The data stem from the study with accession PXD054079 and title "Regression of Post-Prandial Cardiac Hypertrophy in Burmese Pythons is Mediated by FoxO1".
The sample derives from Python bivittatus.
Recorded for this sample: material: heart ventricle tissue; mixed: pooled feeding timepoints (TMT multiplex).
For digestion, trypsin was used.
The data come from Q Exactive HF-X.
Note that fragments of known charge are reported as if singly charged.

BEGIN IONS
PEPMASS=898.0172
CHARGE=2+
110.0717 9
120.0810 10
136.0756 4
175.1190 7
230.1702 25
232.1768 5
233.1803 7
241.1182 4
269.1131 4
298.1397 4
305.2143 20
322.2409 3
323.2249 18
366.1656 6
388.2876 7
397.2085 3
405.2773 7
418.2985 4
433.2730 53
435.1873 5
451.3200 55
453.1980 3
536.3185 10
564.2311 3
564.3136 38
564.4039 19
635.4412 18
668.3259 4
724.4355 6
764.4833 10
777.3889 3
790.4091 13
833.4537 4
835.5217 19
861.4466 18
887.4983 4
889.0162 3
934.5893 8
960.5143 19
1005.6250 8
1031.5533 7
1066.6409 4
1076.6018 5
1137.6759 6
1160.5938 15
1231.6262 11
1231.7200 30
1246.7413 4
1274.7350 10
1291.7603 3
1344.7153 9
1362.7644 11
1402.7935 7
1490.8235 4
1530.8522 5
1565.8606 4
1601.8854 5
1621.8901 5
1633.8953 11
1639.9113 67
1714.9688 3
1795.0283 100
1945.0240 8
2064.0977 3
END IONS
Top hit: [TMTpro]-QMPEAVAEALK[TMTpro]
Certainty: very high
Modified residues: a TMTpro tag on the N-terminus and a TMTpro tag on K11
Theoretical neutral mass: 1794.0207 Da
Error: -0.4 ppm
Bond coverage: 9 of 10
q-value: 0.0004
From protein: NADPH-dependent diflavin oxidoreductase 1 (NDOR1, A0A9F5ILT5)
Position in protein: 662-672
Taxon: Python bivittatus
Measured neutral mass: 1794.020 Da
Order not fixed by the main ion series: P3-E4
Peak annotations: 298.1397 (int PEA) | 305.2143 (cleaved tag) | 397.2085 (int PEAV) | 405.2773 (a1) | 433.2730 (b1) | 451.3200 (y1) | 536.3185 (a2) | 564.3136 (b2) | 564.4039 (y2) | 635.4412 (y3) | 764.4833 (y4) | 790.4091 (b4) | 833.4537 (a5) | 835.5217 (y5) | 861.4466 (b5) | 889.0162 (p-H2O 2+) | 934.5893 (y6) | 960.5143 (b6) | 1005.6250 (y7) | 1031.5533 (b7) | 1160.5938 (b8) | 1231.6262 (b9) | 1231.7200 (y9) | 1344.7153 (b10) | 1362.7644 (y10) | 1795.0283 (p)